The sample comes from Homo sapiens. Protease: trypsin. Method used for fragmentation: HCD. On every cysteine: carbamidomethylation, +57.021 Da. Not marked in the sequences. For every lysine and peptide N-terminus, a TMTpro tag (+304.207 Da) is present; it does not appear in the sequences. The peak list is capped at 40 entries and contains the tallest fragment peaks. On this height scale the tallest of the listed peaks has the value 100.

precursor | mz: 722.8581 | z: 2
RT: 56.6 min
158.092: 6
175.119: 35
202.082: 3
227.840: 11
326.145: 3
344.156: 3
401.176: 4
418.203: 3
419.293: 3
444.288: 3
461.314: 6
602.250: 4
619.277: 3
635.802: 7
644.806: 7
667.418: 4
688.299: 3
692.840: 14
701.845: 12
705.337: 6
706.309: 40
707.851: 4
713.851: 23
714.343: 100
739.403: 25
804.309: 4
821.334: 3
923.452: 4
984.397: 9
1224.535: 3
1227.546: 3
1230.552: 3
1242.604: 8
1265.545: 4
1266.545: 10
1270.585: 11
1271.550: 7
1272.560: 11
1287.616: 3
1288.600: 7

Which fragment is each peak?
y1+ +R 175.119; y4+ +GGE 418.203; y6+ +NS 619.277; y7+ +S 706.309; y8+ +D 821.334; y9+ +Y 984.397; b1+ +R 461.314; b3+ +YD 739.403; b9+ 1270.585; b9++ 635.802; y1-NH3+ 158.092; y3-NH3+ 344.156; y4-NH3+ 401.176; y6-NH3+ 602.250; y7-H2O+ 688.299; y8-NH3+ 804.309; b5-NH3+ 923.452; a9+ 1242.604; precursor-H2O++ 713.851; precursor-NH3++ 714.343; internal-SN 202.082

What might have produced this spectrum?
RYDSNSGGER (near certain, 99%)

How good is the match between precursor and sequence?
The calculated value is m/z 722.8586, and the resulting error is -0.7 ppm.

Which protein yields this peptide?
26S proteasome regulatory subunit 4 (PSMC1, P62191), residues 294 to 303.